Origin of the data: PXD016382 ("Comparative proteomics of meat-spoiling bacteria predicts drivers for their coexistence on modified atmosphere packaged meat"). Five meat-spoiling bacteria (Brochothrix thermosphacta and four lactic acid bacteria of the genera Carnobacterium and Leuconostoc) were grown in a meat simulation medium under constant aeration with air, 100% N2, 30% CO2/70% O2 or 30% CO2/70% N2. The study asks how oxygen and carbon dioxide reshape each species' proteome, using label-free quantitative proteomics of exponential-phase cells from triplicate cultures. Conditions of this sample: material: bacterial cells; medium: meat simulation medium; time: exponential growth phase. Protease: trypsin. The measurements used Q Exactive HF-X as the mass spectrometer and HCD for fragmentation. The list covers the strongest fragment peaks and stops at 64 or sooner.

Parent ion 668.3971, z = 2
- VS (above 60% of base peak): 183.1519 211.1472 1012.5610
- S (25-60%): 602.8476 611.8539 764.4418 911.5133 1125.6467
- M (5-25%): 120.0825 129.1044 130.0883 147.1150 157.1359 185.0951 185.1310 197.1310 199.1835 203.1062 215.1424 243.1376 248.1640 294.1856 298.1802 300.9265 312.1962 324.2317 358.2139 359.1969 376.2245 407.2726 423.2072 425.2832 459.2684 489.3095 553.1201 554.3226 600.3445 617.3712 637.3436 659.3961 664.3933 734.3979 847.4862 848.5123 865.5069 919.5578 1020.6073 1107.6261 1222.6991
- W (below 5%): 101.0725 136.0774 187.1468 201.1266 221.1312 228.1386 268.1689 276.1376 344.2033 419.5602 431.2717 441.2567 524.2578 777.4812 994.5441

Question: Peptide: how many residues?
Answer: Its length is 11 residues.

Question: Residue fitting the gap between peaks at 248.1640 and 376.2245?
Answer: The separation is 128.0605, consistent with glutamine (Q) at residue mass 128.0586.

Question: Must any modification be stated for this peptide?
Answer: Nope.

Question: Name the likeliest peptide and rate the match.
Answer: LPLTFFQIQTK
Posterior probability: 0.99

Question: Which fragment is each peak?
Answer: b2 at 211.1472 | a2 at 183.1519 | y8 at 1012.5610 | y10(2+) at 611.8539 | y9 at 1125.6467 | y7 at 911.5133 | y6 at 764.4418 | y10-H2O(2+) at 602.8476 | PLT internal at 312.1962 | y2 at 248.1640 | y3 at 376.2245 | y4 at 489.3095 | b3 at 324.2317 | y5 at 617.3712 | y1 at 147.1150 | LT internal at 215.1424 | PLT-H2O internal at 294.1856 | Imm-F at 120.0825 | y1-H2O at 129.1044 | b4 at 425.2832 | y3-H2O at 358.2139 | y10 at 1222.6991 | y3-NH3 at 359.1969 | b7 at 847.4862 | b4-H2O at 407.2726 | p-H2O(2+) at 659.3961 | y1-NH3 at 130.0883 | y9-H2O(2+) at 554.3226 | LT-H2O internal at 197.1310 | y9-H2O at 1107.6261 | PLTFFQ internal at 734.3979 | FFQ internal at 423.2072 | y5-NH3 at 600.3445 | PLTF internal at 459.2684 | LT-CO internal at 187.1468 | FQ internal at 276.1376 | y8-H2O at 994.5441 | Imm-Q at 101.0725 | TFFQ internal at 524.2578

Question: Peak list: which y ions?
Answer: y1, y2, y3, y4, y5, y6, y7, y8, y9 and y10.

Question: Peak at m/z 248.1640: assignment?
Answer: That peak, m/z 248.1640, is y2: the last 2 residues (TK), charge 1+.